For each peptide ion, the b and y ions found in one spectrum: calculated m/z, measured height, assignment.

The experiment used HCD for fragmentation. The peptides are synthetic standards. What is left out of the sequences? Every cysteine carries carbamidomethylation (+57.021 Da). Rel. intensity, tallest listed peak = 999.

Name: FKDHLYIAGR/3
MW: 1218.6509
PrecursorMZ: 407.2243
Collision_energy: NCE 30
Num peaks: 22
175.119 230 y1+
208.634 20 y4++
232.140 150 y2+
264.632 80 b4++
276.171 30 b2+
290.166 20 y5++
303.178 929 y3+
321.174 110 b5++
402.706 110 b6++
415.238 250 y7++
416.262 999 y4+
459.248 30 b7++
472.751 180 y8++
523.277 10 b9++
528.257 350 b4+
536.799 300 y9++
579.325 959 y5+
641.341 160 b5+
692.409 270 y6+
804.404 70 b6+
829.468 50 y7+
944.495 30 y8+

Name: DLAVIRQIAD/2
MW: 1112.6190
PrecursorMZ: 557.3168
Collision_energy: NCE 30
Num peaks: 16
134.045 150 y1+
205.082 340 y2+
229.118 999 b2+
300.155 939 b3+
398.737 100 b7++
399.224 180 b4+
446.225 30 y4+
455.279 30 b8++
602.326 310 y5+
668.409 70 b6+
715.410 849 y6+
796.468 350 b7+
814.478 589 y7+
885.515 829 y8+
909.552 310 b8+
980.589 30 b9+

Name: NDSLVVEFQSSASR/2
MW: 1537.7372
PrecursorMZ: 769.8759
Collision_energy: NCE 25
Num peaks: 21
175.119 30 y1+
230.077 190 b2+
262.151 40 y2+
317.109 130 b3+
333.188 40 y3+
420.220 60 y4+
430.193 270 b4+
507.252 150 y5+
529.262 330 b5+
628.330 110 b6+
635.311 120 y6+
757.373 70 b7+
782.379 300 y7+
904.441 10 b8+
911.422 649 y8+
1010.490 999 y9+
1032.500 30 b9+
1109.559 539 y10+
1119.532 80 b10+
1222.643 110 y11+
1309.675 60 y12+

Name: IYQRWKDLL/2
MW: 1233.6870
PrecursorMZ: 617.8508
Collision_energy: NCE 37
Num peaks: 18
132.102 90 y1+
245.186 110 y2+
277.155 120 b2+
405.213 40 b3+
438.248 20 b6++
479.777 30 y7++
488.308 50 y4+
495.761 400 b7++
552.303 110 b8++
561.314 380 b4+
674.387 20 y5+
747.394 70 b5+
830.488 120 y6+
875.489 290 b6+
958.547 430 y7+
990.516 999 b7+
1103.600 90 b8+
1121.610 559 y8+

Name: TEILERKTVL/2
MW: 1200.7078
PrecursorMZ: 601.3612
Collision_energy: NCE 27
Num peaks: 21
132.102 30 y1+
231.098 999 b2+
231.170 140 y2+
332.218 20 y3+
344.182 350 b3+
373.232 10 y6++
429.774 90 y7++
435.756 40 b7++
457.266 60 b4+
460.313 40 y4+
486.316 679 y8++
535.814 659 b9++
550.837 160 y9++
586.308 30 b5+
616.414 180 y5+
742.409 40 b6+
745.457 230 y6+
858.541 450 y7+
870.504 160 b7+
971.625 350 y8+
1070.620 10 b9+

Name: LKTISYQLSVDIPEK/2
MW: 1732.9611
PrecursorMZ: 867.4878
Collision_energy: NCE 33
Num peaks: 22
147.113 140 y1+
242.186 290 b2+
276.155 80 y2+
343.234 180 b3+
373.208 999 y3+
456.318 40 b4+
486.292 270 y4+
601.319 80 y5+
624.845 20 b11++
700.388 40 y6+
787.420 160 y7+
810.946 60 y14++
834.472 40 b7+
900.504 80 y8+
947.556 50 b8+
1028.562 80 y9+
1191.626 90 y10+
1248.683 110 b11+
1278.658 240 y11+
1361.767 60 b12+
1391.742 80 y12+
1492.789 160 y13+

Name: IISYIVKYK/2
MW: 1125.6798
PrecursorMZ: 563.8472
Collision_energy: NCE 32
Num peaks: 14
147.113 50 y1+
227.175 320 b2+
310.176 90 y2+
314.207 70 b3+
407.247 20 y6++
438.271 170 y3+
450.763 90 y7++
477.271 40 b4+
507.305 80 y8++
537.340 150 y4+
650.424 140 y5+
813.487 120 y6+
900.519 999 y7+
1013.603 120 y8+

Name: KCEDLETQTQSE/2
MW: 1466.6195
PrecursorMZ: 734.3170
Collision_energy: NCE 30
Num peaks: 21
148.060 320 y1+
235.092 999 y2+
289.133 60 b2+
363.151 190 y3+
388.168 30 b6++
418.175 80 b3+
438.692 80 b7++
464.199 160 y4+
502.721 30 b8++
533.202 130 b4+
553.245 160 b9++
592.257 30 y5+
617.274 20 b10++
646.286 180 b5+
660.790 80 b11++
693.305 50 y6+
775.329 360 b6+
822.348 10 y7+
876.377 160 b7+
1004.435 220 b8+
1105.483 60 b9+